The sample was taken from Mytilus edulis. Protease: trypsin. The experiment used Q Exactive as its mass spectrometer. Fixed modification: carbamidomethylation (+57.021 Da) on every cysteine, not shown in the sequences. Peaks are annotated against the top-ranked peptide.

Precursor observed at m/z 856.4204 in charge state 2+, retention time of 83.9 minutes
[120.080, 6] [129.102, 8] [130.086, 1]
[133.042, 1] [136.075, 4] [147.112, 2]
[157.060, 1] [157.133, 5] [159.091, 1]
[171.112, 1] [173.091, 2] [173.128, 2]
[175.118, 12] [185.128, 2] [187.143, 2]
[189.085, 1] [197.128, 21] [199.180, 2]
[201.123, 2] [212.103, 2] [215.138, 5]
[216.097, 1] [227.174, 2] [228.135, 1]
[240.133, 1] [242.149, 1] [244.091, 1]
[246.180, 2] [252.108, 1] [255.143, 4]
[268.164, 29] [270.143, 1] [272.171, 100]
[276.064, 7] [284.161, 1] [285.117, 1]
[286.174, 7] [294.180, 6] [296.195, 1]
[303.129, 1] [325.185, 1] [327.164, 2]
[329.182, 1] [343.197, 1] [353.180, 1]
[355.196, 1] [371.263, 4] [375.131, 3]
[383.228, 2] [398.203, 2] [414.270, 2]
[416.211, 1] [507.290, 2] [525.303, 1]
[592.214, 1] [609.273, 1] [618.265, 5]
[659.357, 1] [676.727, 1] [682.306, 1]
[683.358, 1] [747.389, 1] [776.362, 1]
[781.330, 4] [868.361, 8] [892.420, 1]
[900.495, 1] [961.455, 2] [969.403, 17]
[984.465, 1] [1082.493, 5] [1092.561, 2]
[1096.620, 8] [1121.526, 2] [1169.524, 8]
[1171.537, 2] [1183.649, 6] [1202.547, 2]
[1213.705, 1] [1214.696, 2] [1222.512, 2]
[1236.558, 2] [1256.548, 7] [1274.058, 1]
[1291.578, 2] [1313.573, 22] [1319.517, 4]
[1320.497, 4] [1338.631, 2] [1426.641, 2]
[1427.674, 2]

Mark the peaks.
immonium C(cam) (133.04), immonium Y (136.08), int(AI-CO) (157.13), int(IG) (171.11), int(TA) (173.09), int(SI-CO) (173.13), y1 (175.12), int(AI) (185.13), a2 (187.14), int(TS) (189.09), b2-H2O (197.13), int(SI) (201.12), b2 (215.14), int(AIG) (242.15), y2-NH3 (255.14), b3-H2O (268.16), y2 (272.17), int(CD) (276.06), b3 (286.17), int(AIGS) (329.18), int(TAIG) (343.20), b6-H2O (525.30), y5 (618.27), y6 (781.33), y7 (868.36), y8 (969.40), y9 (1082.49), y10 (1169.52), y11 (1256.55), y12 (1313.57), y13 (1426.64)

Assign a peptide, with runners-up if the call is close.
LTAIGSSITSYACDPR (confidence 99%)

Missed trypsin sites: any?
The peptide contains none.